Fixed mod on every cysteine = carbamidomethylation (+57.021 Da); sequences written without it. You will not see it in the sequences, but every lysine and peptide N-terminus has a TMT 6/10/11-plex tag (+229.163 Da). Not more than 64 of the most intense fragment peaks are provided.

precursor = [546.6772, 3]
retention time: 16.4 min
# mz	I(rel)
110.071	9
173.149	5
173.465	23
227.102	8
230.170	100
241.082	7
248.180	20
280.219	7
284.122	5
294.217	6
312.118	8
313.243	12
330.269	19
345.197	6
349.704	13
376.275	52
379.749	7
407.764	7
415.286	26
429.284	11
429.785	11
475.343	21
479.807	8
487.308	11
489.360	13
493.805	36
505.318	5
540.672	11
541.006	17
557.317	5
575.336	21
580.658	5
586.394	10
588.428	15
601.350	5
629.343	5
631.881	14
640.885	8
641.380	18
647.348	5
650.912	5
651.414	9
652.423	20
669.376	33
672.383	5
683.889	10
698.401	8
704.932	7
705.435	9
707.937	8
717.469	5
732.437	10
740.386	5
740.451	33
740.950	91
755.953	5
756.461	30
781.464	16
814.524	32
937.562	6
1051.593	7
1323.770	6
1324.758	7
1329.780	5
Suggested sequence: KNGVEYLK
P(correct): 99%
Elemental formula: C67[13C]12H131N14[15N]3O19 | Precursor mass error: -1.4 ppm | Backbone bonds with an ion: 7 of 7 | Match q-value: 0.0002 | Organism: Chaetomium thermophilum | Residues the ladder does not order: none
Explained peaks: 230.17 = whole tag; 294.22 = b1++; 376.28 = y1; 379.75 = b3++; 429.28 = b4++; 429.79 = b4++ isotope; 489.36 = y2; 493.81 = b5++; 540.67 = parent-H2O+++; 541.01 = parent-NH3+++; 575.34 = b6++; 631.88 = b7++; 652.42 = y3; 781.46 = y4; 937.56 = y6; 1051.59 = y7

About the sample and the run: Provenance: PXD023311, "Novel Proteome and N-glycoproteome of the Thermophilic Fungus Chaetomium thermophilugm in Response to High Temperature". Sample species: Thermochaetoides thermophila. Conditions of this sample: strain: CGMCC 3.17990; material: mycelium; medium: CCM medium; time: 3 days growth; temperature: 30, 50 and 55 °C mixed in one TMT set; fraction: 15. Digestion of the proteins employed trypsin. MS/MS on Q Exactive Plus, fragmentation by HCD.